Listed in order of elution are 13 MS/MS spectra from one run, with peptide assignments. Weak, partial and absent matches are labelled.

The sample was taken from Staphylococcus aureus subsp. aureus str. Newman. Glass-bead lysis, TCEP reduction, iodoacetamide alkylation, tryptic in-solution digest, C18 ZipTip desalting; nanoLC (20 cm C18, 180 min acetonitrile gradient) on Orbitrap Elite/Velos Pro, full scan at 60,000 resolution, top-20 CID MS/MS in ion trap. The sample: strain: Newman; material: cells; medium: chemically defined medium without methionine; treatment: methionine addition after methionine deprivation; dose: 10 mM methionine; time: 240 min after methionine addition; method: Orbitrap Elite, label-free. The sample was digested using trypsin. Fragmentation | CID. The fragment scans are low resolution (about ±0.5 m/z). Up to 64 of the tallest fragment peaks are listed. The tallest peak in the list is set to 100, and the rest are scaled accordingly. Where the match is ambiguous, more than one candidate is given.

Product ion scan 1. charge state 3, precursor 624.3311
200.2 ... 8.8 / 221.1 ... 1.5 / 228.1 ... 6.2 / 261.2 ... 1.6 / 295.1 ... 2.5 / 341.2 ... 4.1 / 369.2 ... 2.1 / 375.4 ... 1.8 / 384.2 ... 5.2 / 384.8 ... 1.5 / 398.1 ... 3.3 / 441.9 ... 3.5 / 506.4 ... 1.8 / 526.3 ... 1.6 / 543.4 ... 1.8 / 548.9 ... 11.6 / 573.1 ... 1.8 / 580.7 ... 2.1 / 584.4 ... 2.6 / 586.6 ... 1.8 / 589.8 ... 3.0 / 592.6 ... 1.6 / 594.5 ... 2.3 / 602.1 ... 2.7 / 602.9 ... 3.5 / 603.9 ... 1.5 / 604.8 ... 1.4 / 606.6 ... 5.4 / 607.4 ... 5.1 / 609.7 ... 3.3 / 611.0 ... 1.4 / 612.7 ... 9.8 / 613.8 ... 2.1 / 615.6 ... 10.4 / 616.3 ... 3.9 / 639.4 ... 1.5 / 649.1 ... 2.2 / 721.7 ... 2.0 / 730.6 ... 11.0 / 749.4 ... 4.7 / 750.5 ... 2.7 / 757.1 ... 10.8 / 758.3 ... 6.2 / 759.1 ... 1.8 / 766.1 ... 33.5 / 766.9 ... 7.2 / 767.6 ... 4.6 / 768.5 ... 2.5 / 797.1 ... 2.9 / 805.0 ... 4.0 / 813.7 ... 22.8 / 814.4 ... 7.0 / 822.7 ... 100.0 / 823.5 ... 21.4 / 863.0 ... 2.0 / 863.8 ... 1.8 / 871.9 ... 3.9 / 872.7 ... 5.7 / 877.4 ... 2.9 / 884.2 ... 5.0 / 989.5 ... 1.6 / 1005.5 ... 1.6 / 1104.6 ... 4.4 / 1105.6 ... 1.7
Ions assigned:
mz,ion
200.2,a(2)
228.1,b(2)
341.2,b(3)
398.1,y(3)
441.9,y(8)++
548.9,y(14)+++
649.1,y(11)++
730.6,y(12)++
749.4,y(7)-H2O
757.1,y(13)-H2O++
766.1,y(13)++
767.6,y(7)
768.5,y(7) iso1
813.7,y(14)-H2O++
822.7,y(14)++
989.5,b(8)
1104.6,b(9)
1105.6,b(9) iso1
Call: NIIAYREEN[+0.9840]GAIKHNK
Match probability: 98%
Error: +0.9 ppm | Protein match: S1 RNA binding domain protein (NWMN_1969, A0A0H3KHW5) | Species: Staphylococcus aureus

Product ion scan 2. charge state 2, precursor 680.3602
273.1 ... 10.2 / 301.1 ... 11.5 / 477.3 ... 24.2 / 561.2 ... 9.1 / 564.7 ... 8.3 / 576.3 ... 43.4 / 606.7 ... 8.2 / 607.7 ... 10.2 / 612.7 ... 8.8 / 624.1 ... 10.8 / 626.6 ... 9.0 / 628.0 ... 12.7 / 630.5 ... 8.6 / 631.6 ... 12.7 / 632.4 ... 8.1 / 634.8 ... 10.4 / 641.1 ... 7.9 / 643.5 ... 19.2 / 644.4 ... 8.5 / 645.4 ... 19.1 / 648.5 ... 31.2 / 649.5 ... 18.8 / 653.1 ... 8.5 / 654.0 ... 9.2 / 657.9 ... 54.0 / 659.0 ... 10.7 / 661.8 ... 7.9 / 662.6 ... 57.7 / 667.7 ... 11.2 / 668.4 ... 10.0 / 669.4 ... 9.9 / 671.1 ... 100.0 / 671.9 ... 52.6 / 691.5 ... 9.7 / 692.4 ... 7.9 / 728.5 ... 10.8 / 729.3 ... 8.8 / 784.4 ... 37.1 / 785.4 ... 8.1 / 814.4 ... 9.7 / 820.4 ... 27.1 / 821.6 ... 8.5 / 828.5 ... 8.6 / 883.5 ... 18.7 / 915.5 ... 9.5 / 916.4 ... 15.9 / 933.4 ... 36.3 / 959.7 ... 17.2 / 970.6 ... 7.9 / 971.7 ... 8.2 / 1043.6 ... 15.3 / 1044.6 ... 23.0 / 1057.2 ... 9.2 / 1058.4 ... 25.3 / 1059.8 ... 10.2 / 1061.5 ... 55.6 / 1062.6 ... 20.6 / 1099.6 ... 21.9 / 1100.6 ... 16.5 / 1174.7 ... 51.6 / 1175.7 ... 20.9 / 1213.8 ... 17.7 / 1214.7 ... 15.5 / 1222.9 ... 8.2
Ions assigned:
mz,ion
477.3,y(4)
576.3,y(5)
671.1,precursor-H2O++
691.5,y(6)
784.4,b(6)
785.4,b(6) iso1
820.4,y(7)
821.6,y(7) iso1
883.5,b(7)
915.5,y(8)-H2O
933.4,y(8)
970.6,b(8)
1061.5,y(9)
1062.6,y(9) iso1
1099.6,b(9)
1100.6,b(9) iso1
1174.7,y(10)
1175.7,y(10) iso1
Call: [+57.0215]-KLQLEDVSENK
Match probability: 50%
Competing matches: K[+57.0215]LQLEDVSENK (confidence 35%)
Positional isomers that this scan does not fully resolve.

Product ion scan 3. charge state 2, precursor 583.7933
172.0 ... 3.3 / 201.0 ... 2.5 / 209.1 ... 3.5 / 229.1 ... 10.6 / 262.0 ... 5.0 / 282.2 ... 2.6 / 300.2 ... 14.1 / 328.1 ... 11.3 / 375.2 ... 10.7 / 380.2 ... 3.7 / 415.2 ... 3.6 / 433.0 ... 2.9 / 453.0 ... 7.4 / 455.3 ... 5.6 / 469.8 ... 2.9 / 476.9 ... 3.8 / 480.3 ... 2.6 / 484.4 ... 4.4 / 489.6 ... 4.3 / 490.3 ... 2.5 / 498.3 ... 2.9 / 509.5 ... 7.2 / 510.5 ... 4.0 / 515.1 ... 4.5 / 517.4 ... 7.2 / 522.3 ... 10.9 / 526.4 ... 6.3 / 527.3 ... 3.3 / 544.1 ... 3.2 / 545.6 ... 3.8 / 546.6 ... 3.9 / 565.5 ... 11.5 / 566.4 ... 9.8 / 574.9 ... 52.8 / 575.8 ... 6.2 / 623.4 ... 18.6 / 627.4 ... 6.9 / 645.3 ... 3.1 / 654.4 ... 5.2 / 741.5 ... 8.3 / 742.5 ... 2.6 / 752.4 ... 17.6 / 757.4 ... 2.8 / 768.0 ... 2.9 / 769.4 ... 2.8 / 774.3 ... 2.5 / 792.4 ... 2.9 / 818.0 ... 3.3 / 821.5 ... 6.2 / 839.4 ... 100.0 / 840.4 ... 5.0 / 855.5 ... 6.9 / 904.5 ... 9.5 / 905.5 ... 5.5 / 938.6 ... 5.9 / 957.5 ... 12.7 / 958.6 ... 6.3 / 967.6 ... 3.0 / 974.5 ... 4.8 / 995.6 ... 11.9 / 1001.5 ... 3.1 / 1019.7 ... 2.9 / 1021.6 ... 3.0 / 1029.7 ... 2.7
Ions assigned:
mz,ion
229.1,b(3)
300.2,a(4)
328.1,b(4)
375.2,y(3)
415.2,b(5)
469.8,y(8)++
498.3,y(9)++
522.3,y(4)
574.9,precursor-H2O++
623.4,y(5)
627.4,b(7)-H2O
645.3,b(7)
752.4,y(6)
774.3,b(8)-H2O
792.4,b(8)
821.5,y(7)-H2O
839.4,y(7)
840.4,y(7) iso1
938.6,y(8)
974.5,b(10)-H2O
995.6,y(9)
Call: [+57.0215]-GGGVSETFTVR
Match probability: 60%

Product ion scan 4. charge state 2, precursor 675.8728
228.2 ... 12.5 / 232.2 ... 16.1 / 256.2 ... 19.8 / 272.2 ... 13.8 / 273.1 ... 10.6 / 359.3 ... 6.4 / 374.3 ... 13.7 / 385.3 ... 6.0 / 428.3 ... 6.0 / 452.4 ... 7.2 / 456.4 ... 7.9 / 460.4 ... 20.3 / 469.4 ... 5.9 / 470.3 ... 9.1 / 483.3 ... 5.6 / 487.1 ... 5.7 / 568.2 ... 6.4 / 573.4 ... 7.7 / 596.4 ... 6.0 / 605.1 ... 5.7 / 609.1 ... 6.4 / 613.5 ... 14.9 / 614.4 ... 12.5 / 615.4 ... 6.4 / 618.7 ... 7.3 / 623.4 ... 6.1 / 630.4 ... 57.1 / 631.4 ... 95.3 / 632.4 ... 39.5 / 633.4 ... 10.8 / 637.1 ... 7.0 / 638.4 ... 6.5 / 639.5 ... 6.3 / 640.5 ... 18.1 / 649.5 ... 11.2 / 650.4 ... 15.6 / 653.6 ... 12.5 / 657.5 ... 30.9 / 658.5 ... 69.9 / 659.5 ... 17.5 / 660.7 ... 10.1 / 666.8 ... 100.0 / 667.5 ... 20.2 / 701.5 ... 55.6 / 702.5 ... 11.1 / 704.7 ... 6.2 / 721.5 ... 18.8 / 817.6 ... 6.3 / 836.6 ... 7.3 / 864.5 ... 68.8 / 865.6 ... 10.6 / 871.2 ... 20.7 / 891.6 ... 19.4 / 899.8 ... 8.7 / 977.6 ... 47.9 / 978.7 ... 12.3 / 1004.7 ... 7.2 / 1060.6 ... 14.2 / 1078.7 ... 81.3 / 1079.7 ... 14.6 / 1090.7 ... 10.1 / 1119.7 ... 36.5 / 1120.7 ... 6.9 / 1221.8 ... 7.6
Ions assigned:
mz,ion
232.2,y(2)
256.2,b(2)-NH3
374.3,b(3)
460.4,y(4)
469.4,b(4)-H2O
470.3,b(4)-NH3
573.4,y(5)
613.5,y(6)-NH3
623.4,y(11)-H2O++
630.4,y(6)
650.4,b(5)
666.8,precursor-H2O++
701.5,y(7)
702.5,y(7) iso1
721.5,b(6)
864.5,y(8)
865.6,y(8) iso1
891.6,b(8)
977.6,y(9)
978.7,y(9) iso1
1004.7,b(9)
1060.6,y(10)-H2O
1078.7,y(10)
1079.7,y(10) iso1
1119.7,b(10)
1120.7,b(10) iso1
Call: SK[+57.0215]TLYAGIIDGR
Match probability: 45%
Competing matches: [+57.0215]-SKTLYAGIIDGR (confidence 25%)
Positional isomers that this scan does not fully resolve.

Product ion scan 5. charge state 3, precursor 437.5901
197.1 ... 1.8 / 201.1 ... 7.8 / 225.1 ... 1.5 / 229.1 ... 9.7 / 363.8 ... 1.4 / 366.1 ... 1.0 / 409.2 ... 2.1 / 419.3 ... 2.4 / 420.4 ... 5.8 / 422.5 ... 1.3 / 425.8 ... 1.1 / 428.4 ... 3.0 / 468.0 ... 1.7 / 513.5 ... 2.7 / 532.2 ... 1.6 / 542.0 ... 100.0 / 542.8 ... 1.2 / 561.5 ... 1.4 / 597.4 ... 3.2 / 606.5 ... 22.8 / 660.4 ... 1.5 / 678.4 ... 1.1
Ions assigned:
mz,ion
201.1,a(2)
229.1,b(2)
420.4,y(8)++
513.5,y(9)++
542.0,y(10)++
597.4,y(11)-H2O++
606.5,y(11)++
Call: VEGWIAVVKPGR
Match probability: 90%
Error: -1.7 ppm | Protein match: Large ribosomal subunit protein uL16 (rplP, A6QJ85) | Species: Staphylococcus aureus

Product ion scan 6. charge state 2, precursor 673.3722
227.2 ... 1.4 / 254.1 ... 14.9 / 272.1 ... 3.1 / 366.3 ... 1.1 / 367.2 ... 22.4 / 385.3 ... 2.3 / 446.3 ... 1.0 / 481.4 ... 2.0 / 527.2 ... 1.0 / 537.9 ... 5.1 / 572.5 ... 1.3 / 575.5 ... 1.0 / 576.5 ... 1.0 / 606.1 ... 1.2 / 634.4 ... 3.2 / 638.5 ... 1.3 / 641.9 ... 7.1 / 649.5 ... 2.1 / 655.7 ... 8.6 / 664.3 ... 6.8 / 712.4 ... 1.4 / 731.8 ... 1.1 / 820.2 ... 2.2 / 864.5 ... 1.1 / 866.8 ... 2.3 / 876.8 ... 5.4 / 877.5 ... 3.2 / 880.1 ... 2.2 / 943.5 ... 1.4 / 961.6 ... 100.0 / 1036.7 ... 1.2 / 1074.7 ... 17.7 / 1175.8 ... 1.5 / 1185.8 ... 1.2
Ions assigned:
mz,ion
254.1,b(2)-H2O
272.1,b(2)
367.2,b(3)-H2O
385.3,b(3)
537.9,y(9)++
634.4,y(5)
664.3,precursor-H2O++
943.5,y(8)-H2O
961.6,y(8)
1074.7,y(9)
Call: [+57.0215]-LTIPTEPNLYK
Match probability: 80%

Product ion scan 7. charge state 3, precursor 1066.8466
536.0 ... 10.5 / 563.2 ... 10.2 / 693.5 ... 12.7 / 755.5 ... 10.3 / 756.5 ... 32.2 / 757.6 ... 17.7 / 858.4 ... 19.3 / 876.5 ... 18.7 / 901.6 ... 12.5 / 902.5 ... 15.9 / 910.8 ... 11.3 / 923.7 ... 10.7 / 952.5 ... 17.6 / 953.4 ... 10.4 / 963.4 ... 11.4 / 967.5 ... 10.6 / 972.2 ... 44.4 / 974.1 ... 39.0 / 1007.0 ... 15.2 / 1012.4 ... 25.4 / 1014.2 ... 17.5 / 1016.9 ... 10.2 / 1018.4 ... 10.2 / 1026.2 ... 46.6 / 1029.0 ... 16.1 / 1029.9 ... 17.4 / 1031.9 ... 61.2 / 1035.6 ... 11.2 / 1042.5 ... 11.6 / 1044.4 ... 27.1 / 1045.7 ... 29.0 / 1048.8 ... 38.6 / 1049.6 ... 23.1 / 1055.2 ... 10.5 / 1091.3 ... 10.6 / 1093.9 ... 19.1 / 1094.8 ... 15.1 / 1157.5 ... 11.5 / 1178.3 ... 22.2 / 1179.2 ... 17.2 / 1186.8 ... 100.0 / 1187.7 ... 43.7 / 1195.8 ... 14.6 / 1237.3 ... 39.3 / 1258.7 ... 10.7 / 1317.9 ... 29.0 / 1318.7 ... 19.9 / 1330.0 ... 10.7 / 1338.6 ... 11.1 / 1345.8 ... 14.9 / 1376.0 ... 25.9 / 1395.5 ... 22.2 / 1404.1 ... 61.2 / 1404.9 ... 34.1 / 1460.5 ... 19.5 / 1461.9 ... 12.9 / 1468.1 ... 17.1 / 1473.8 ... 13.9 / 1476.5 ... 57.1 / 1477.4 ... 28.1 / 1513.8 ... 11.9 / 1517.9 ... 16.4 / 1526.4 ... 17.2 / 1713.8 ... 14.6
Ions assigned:
mz,ion
536.0,y(10)++
563.2,b(5)
756.5,y(7)
757.6,y(7) iso1
972.2,y(18)++
974.1,y(26)+++
1007.0,b(17)++
1029.9,y(19)++
1093.9,y(20)++
1157.5,b(20)++
1186.8,y(21)++
1338.6,b(11)-H2O
1376.0,y(24)++
1404.1,y(25)++
1476.5,b(26)++
1517.9,y(27)++
1526.4,b(27)++
Call: YNLGDYVWEDTN[+0.9840]KDGIQDANEPGIKDVK selected as M+1
Match probability: 55%
Competing matches: YNLGDYVWEDTNKDGIQ[+0.9840]DANEPGIKDVK selected as M+1 (confidence 20%); YNLGDYVWEDTNKDGIQDANEPGIKDVK selected as M+2 (confidence 5%); YNLGDYVWEDTNKDGIQDAN[+0.9840]EPGIKDVK selected as M+1 (confidence 5%)
Either deamidation, or the instrument picked a heavier isotope.
Protein match: Serine-aspartate repeat-containing protein E (sdrE, O86489) | Species: Staphylococcus aureus

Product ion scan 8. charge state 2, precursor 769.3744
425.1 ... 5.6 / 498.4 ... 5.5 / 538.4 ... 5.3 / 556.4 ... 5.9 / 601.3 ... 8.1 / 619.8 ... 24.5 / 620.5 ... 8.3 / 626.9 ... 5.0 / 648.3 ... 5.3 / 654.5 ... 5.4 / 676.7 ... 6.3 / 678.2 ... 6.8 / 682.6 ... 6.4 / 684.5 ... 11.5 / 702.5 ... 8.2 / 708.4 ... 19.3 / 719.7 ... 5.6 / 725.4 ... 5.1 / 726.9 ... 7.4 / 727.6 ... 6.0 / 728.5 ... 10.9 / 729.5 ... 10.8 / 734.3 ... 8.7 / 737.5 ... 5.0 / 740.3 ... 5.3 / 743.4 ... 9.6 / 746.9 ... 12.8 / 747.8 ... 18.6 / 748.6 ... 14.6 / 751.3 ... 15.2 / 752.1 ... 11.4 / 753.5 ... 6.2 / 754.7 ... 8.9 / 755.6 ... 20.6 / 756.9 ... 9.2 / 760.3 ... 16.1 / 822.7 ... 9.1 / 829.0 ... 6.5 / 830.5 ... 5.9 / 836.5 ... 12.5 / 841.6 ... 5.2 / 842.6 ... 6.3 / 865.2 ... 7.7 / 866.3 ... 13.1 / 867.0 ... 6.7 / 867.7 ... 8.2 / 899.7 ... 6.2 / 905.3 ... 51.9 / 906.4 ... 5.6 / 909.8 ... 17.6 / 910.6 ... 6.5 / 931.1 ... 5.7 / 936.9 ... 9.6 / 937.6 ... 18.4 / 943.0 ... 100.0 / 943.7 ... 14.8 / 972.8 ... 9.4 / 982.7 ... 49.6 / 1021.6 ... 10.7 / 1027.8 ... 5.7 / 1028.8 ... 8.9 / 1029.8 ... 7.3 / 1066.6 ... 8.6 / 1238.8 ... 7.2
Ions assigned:
mz,ion
498.4,y(3)
601.3,b(5)
684.5,b(6)-H2O
702.5,b(6)
708.4,y(5)
755.6,b(7)-H2O
760.3,precursor-H2O++
830.5,b(8)
836.5,y(7)
937.6,y(8)
1066.6,y(9)
Call: [+26.0157]-IANFETAGPLC[+57.0215]YR
Match probability: 35%

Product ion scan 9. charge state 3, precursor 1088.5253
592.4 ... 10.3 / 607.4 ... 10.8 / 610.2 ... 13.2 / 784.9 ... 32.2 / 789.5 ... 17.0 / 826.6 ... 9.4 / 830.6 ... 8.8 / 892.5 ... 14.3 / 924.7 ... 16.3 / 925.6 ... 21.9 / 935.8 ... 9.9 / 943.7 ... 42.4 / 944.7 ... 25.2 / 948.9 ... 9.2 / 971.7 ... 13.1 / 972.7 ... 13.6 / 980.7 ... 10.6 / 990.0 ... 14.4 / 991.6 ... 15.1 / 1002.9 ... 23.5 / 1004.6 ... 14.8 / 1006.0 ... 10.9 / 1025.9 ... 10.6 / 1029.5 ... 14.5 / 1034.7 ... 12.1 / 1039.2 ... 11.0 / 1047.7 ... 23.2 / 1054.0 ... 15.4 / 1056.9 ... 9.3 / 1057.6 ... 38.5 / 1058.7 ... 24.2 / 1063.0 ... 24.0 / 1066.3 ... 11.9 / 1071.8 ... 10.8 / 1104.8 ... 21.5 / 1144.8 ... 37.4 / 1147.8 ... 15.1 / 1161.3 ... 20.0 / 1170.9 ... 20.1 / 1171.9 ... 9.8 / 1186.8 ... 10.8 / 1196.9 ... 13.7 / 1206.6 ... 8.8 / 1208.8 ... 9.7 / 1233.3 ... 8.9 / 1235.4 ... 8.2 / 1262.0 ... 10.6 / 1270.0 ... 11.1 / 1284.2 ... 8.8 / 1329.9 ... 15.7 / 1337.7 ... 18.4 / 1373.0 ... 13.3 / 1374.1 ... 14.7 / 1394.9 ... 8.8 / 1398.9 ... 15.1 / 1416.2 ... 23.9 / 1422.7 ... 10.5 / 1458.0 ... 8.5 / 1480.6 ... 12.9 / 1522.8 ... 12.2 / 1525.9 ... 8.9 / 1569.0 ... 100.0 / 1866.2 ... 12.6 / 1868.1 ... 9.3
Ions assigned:
mz,ion
826.6,b(14)++
892.5,b(7)
924.7,b(16)-H2O++
925.6,y(9)-H2O
943.7,y(9)
944.7,y(9) iso1
991.6,b(8)
1029.5,y(19)++
1047.7,b(18)++
1057.6,y(10)
1058.7,y(10) iso1
1161.3,b(20)++
1170.9,y(11)
1171.9,y(11) iso1
1186.8,y(22)++
1270.0,y(12)
1373.0,y(25)++
1398.9,y(13)
1522.8,b(13)
Call: QYIN[+0.9840]GEWVESNSNETIEVINPATEEVIGK
Match probability: 40%
Competing matches: QYINGEWVESN[+0.9840]SNETIEVINPATEEVIGK (confidence 20%); QYINGEWVESNSN[+0.9840]ETIEVINPATEEVIGK (confidence 10%); Q[+0.9840]YINGEWVESNSNETIEVINPATEEVIGK (confidence 5%)
Positional isomers that this scan does not fully resolve.

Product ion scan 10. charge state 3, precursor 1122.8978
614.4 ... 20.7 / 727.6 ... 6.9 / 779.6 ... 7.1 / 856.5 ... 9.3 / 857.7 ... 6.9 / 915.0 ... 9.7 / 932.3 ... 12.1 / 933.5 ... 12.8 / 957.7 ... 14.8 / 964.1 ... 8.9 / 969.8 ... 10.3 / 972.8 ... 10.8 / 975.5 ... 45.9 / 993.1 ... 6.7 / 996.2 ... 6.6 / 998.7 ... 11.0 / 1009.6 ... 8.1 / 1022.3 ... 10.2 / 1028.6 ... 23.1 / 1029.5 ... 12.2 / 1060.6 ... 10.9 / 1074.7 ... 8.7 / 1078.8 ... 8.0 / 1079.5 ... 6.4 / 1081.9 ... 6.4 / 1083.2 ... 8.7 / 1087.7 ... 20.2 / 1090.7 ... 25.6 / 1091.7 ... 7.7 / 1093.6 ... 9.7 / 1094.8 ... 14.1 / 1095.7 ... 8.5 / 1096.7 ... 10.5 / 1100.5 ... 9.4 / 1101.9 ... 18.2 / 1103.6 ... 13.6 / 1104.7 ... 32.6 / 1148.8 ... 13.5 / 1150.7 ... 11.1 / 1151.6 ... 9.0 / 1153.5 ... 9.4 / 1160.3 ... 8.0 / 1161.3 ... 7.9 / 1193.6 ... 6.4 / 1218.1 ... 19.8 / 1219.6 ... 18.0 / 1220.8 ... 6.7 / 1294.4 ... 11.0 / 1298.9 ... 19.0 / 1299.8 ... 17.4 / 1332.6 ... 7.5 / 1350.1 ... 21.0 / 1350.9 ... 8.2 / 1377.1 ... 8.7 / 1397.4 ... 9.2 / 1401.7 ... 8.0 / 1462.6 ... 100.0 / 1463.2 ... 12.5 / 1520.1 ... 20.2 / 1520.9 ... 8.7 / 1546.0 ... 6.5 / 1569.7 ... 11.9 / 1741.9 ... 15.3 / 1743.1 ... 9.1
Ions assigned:
mz,ion
614.4,y(5)
727.6,y(6)
856.5,y(7)
915.0,y(17)++
932.3,b(8)
957.7,y(8)
972.8,y(18)++
975.5,y(26)+++
1022.3,y(19)++
1028.6,y(9)
1029.5,y(9) iso1
1094.8,y(20)-H2O++
1103.6,y(20)++
1153.5,y(21)++
1218.1,y(22)++
1350.1,y(24)++
1377.1,b(25)++
1401.7,y(13)
1462.6,y(26)++
1520.1,y(27)++
1569.7,y(28)++
Call: LDVDPQTYEVYVDGEKITSNAATELPLTQR selected as M+1
Match probability: 60%
Competing matches: LDVDPQTYEVYVDGEKITSN[+0.9840]AATELPLTQR (confidence 30%); LDVDPQ[+0.9840]TYEVYVDGEKITSNAATELPLTQR (confidence 10%)
Either deamidation, or the instrument picked a heavier isotope.
Protein match: Urease subunit alpha (ureC, A6QJD0) | Species: Staphylococcus aureus

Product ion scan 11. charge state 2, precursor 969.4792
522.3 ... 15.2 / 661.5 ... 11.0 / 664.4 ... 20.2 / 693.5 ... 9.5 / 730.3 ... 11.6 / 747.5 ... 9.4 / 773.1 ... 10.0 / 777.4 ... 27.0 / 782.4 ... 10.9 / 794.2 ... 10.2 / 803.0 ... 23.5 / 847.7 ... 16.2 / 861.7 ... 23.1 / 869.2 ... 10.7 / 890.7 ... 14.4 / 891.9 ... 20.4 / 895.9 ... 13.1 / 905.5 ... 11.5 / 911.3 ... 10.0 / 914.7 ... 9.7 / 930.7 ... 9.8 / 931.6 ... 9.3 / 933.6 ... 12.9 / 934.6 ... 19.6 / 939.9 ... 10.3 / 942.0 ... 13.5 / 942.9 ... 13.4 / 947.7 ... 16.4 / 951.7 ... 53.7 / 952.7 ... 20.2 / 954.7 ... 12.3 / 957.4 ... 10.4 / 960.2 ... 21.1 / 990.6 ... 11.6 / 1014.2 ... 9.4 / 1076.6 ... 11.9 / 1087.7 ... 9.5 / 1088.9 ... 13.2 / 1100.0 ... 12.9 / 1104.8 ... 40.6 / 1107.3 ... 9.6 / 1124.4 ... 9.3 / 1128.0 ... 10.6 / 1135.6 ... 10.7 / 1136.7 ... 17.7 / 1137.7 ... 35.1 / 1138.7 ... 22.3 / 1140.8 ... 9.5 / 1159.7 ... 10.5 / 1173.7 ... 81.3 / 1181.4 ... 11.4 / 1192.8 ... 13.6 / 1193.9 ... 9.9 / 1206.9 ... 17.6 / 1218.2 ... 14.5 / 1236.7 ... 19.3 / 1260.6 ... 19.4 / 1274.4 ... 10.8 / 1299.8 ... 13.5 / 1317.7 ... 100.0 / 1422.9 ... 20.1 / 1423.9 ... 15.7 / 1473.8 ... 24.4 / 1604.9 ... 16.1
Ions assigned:
mz,ion
522.3,b(4)
664.4,y(5)
777.4,y(6)
803.0,y(15)++
890.7,y(7)
1076.6,y(9)
1173.7,y(10)
1260.6,y(11)
1317.7,y(12)
1473.8,y(14)
1604.9,y(15)
Call: [+57.0215]-YLMGVGSPDALIEC[+57.0215]SIR
Match probability: 60%

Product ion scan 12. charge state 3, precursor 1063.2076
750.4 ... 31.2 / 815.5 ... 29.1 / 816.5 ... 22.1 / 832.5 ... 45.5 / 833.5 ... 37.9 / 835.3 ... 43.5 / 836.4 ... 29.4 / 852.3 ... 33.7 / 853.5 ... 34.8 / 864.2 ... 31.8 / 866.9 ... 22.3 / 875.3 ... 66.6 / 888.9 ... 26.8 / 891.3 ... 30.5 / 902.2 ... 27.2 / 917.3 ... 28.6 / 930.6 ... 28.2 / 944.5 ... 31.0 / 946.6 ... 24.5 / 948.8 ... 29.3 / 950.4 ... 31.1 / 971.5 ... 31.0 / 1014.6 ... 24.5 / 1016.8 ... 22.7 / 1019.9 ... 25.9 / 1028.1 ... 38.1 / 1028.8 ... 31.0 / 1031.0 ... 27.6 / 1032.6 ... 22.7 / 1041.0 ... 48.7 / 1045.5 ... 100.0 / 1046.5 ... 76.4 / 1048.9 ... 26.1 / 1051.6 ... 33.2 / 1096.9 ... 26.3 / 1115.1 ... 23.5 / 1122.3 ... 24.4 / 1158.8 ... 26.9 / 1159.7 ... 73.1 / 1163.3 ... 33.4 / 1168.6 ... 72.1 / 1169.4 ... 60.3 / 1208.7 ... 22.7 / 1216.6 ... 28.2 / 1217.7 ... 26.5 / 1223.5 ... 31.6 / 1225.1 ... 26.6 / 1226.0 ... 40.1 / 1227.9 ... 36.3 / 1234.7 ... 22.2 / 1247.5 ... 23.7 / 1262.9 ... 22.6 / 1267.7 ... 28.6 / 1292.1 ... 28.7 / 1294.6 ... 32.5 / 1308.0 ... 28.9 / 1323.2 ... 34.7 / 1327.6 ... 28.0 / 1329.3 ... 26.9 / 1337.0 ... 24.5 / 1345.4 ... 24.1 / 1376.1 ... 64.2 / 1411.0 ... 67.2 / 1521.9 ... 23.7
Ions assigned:
mz,ion
832.5,y(8)
852.3,b(7)
875.3,y(16)++
948.8,y(17)++
1168.6,y(21)++
1225.1,y(22)++
1227.9,b(21)++
1329.3,y(24)-H2O++
Call: FSNYLLNPINDFPELFTDTLVNSISANK selected as M+1
Match probability: 45%
Competing matches: FSN[+0.9840]YLLNPINDFPELFTDTLVNSISANK (confidence 10%); FSNYLLNPIN[+0.9840]DFPELFTDTLVNSISANK (confidence 5%); FSNYLLN[+0.9840]PINDFPELFTDTLVNSISANK (confidence 5%)
Either deamidation, or the instrument picked a heavier isotope.

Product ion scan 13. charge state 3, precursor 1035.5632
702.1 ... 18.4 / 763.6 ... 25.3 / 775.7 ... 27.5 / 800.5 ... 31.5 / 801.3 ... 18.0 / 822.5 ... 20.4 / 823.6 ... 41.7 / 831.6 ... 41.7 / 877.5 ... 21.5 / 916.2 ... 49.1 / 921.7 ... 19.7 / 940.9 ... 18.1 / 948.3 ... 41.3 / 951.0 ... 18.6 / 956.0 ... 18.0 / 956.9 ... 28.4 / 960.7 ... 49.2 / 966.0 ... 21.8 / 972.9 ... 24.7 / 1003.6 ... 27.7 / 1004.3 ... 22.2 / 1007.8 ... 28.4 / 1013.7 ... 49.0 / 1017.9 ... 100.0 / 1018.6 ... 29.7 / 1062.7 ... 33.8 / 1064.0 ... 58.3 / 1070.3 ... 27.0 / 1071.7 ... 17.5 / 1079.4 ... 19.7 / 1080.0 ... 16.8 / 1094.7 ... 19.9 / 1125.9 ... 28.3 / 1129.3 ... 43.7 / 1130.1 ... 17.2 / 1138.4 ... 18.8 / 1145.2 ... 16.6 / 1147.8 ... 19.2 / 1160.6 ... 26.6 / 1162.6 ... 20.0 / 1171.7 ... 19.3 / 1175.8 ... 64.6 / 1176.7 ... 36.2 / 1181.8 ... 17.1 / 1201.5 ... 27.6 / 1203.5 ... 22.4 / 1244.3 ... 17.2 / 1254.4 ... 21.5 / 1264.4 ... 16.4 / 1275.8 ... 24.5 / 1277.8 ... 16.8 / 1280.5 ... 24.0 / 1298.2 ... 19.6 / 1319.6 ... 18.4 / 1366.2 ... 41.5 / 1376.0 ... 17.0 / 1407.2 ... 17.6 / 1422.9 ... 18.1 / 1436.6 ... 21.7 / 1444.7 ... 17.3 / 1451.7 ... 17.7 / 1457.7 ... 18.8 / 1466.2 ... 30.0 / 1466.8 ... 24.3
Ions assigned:
mz,ion
763.6,y(7)
823.6,b(7)-NH3
916.2,b(17)++
1062.7,y(10)
1080.0,b(20)++
1171.7,b(22)++
1175.8,y(11)
1176.7,y(11) iso1
1376.0,y(26)++ or y(13)
1436.6,b(27)++
1444.7,b(13)
Call: IIKEN[+0.9840]IQAALEYGAVDTVIDAIDTIVTSK
Match probability: 20%
Competing matches: IIKENIQAALEYGAVDTVIDAIDTIVTSK selected as M+1 (confidence 15%); IIKENIQ[+0.9840]AALEYGAVDTVIDAIDTIVTSK (confidence 10%)